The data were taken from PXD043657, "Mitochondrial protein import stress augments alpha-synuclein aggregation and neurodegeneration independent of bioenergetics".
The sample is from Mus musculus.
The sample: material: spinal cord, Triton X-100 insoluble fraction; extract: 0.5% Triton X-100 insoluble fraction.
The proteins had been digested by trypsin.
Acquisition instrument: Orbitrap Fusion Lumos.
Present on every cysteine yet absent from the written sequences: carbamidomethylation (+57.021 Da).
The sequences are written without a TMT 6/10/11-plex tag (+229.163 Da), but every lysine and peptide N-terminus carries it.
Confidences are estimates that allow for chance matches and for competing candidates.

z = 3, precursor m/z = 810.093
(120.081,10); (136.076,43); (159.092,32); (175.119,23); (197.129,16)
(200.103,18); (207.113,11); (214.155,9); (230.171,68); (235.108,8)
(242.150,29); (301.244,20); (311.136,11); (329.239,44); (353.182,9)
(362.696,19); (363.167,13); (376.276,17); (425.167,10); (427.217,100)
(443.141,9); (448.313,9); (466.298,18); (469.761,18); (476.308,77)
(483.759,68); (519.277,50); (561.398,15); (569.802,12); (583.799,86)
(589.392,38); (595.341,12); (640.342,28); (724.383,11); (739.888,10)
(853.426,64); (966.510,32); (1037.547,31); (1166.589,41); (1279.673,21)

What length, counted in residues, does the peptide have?
19 residues long.

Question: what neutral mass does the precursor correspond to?
From (m/z − 1.00728) × 3 we get 2427.257 Da.

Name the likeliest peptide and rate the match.
VHEEEIAELQAQIQYAQIS
Certainty: 99%

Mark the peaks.
136.076: immonium Y, 200.103: internal-QA, 207.113: internal-YA-CO, 214.155: internal-LQ-CO, 230.171: cleaved tag, 235.108: internal-YA, 242.150: internal-LQ, 301.244: a1, 329.239: b1, 362.696: b4 2+, 363.167: internal-QYA, 427.217: b5 2+, 466.298: b2, 483.759: b6 2+, 519.277: b7 2+, 583.799: b8 2+, 595.341: b3, 640.342: b9 2+, 724.383: b4, 739.888: b11 2+, 853.426: b5, 966.510: b6, 1037.547: b7, 1166.589: b8, 1279.673: b9

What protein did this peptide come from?
Neurofilament light polypeptide (Nefl, P08551), residues 226 to 244.

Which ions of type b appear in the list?
b1, b2, b3, b4, b5, b6, b7, b8, b9 and b11.